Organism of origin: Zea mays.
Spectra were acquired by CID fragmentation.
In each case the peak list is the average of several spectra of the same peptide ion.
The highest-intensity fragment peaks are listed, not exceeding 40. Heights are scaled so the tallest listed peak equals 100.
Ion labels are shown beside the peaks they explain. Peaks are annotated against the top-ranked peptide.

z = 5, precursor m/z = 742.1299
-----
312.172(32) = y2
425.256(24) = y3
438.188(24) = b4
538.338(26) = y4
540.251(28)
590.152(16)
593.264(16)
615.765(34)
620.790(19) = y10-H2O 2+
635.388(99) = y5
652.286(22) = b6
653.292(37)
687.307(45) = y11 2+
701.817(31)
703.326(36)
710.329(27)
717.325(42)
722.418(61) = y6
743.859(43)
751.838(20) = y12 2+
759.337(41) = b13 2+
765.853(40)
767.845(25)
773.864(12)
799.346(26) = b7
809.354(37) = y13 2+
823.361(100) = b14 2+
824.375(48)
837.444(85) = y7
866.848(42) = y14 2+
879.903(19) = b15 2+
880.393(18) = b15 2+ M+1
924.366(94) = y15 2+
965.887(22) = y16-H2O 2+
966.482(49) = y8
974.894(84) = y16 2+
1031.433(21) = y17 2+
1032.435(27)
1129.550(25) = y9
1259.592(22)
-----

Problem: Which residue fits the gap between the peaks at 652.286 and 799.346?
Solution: The observed gap, 147.060, agrees with the residue mass of phenylalanine (F), 147.068.

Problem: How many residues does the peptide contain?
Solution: It has 31 residues.

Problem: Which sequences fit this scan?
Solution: DPPQVDFPHHEFAQITDDDEDEYEDSPLLHR, probability 99%

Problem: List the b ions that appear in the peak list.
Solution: b4, b6, b7, b13, b14 and b15.